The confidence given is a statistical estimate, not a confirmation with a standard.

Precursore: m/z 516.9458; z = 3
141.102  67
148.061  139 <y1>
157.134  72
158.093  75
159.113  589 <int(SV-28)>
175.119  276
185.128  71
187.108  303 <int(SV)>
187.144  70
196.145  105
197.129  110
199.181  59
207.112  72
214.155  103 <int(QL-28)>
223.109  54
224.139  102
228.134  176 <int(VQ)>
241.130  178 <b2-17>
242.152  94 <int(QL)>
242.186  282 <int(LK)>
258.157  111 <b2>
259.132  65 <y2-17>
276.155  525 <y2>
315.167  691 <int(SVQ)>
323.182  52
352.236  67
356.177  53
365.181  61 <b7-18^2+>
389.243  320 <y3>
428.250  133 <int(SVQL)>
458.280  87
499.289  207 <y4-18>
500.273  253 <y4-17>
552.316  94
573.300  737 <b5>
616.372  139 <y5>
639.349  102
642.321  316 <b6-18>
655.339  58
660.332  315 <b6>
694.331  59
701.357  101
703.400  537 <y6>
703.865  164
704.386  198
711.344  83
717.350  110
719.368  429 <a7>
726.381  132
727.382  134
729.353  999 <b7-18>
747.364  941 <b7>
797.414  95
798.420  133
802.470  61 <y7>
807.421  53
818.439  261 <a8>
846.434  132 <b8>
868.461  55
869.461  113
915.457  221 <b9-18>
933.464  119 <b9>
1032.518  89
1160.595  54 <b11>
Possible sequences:
1) TRVTDSSVSVQLKE | 0.99
Calculated monoisotopic mass: 1547.8155 Da; Mass error: +0.0 ppm; Bonds covered: 9 of 13; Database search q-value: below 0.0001; Protein match: F-box only protein 50 (NCCRP1, A0A3Q2ICC3); Taxon: Equus caballus; Observed mass: 1547.816 Da
Likely co-fragmented peptide: YAASSYLTR, charge 2, m/z 516.26; its peaks: y1 175.12, y4 552.32, y5 639.35, y6 726.38, y7 797.41

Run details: This sample is of Equus caballus origin. Peptides were generated by digestion with trypsin. MS2 fragmentation method: HCD.